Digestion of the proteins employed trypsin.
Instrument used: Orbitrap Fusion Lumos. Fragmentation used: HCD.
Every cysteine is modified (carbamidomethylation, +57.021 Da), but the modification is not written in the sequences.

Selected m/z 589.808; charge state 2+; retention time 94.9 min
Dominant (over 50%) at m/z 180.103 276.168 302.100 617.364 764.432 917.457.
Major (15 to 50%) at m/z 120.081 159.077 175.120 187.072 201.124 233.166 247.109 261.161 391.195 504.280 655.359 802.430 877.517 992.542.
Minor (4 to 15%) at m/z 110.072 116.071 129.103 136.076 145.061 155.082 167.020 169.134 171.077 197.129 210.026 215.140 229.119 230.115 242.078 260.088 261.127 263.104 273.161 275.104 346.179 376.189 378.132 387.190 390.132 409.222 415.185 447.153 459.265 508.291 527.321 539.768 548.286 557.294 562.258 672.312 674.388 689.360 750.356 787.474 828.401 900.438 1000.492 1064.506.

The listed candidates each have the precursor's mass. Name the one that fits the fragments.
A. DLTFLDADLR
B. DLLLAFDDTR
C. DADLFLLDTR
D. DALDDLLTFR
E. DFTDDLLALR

C
Ion types: b and y; matched: 2 for A, 4 for B, 12 for C, 5 for D and 2 for E.

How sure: 99%
Peak annotations: 120.081 -> imm F | 159.077 -> a_2 | 175.120 -> y_1 | 187.072 -> b_2 | 201.124 -> int. DL-CO | 229.119 -> int. DL | 233.166 -> int. LF-CO | 261.161 -> int. LF | 276.168 -> y_2 | 302.100 -> b_3 | 376.189 -> int. DLF | 387.190 -> a_4 | 391.195 -> y_3 | 415.185 -> b_4 | 504.280 -> y_4 | 562.258 -> b_5 | 617.364 -> y_5 | 764.432 -> y_6 | 877.517 -> y_7 | 992.542 -> y_8